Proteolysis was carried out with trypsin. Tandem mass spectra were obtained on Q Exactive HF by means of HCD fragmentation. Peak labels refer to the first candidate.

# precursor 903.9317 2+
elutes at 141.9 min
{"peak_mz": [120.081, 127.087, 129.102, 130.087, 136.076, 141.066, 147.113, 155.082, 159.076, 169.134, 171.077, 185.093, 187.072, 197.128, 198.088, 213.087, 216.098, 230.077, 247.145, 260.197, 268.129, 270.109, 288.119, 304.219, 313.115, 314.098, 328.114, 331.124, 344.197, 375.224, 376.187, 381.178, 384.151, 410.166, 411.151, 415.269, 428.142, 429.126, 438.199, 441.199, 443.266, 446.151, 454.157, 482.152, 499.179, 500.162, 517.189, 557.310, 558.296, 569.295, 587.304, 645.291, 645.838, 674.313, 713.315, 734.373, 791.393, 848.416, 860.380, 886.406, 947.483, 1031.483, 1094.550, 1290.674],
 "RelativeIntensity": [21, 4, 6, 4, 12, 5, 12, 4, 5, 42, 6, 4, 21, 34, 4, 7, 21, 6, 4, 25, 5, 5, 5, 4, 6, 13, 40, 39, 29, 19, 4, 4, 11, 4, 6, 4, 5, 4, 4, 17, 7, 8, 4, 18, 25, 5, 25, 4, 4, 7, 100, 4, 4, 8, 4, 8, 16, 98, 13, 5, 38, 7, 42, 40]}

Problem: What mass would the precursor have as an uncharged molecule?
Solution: It comes to 1805.849 Da, via (m/z − 1.00728) × 2.

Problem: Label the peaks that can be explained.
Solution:
- y1, 147.113
- y2, 260.197
- y3, 375.224
- y5, 587.304
- y6, 734.373
- y7, 791.393
- y8, 848.416
- y9, 947.483
- y10, 1094.550
- y12, 1290.674
- y12++, 645.838
- b2, 187.072
- b3, 288.119
- b5, 517.189
- b7, 713.315
- b8, 860.380
- y1-H2O, 129.102
- y1-NH3, 130.087
- y5-H2O, 569.295
- b3-H2O, 270.109
- b4-H2O, 384.151
- b5-H2O, 499.179
- b5-NH3, 500.162
- a2, 159.076
- int. PV-CO, 169.134
- int. DP-CO, 185.093
- int. PV, 197.128
- int. TN-H2O, 198.088
- int. DP, 213.087
- int. TN, 216.098
- int. ND, 230.077
- int. VF, 247.145
- int. DTN-H2O, 313.115
- int. PDD, 328.114
- int. DTN, 331.124
- int. PVF, 344.197
- int. PDDL, 441.199
- int. PVFV, 443.266
- int. DTND, 446.151
- int. PVFVGG, 557.310
- immonium F, 120.081

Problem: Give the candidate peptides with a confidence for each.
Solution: ADTNDPVFVGGFPDDLK
Chance of being right: 99%

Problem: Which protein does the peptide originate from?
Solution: Laminin subunit alpha-2 (LAMA2, P24043), residues 3058 to 3074.

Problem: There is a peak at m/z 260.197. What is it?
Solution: m/z 260.197 is y2: the last 2 residues (LK), charge 1+.

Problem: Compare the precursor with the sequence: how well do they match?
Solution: From the calculated m/z, 903.9309, an error of +0.9 ppm follows.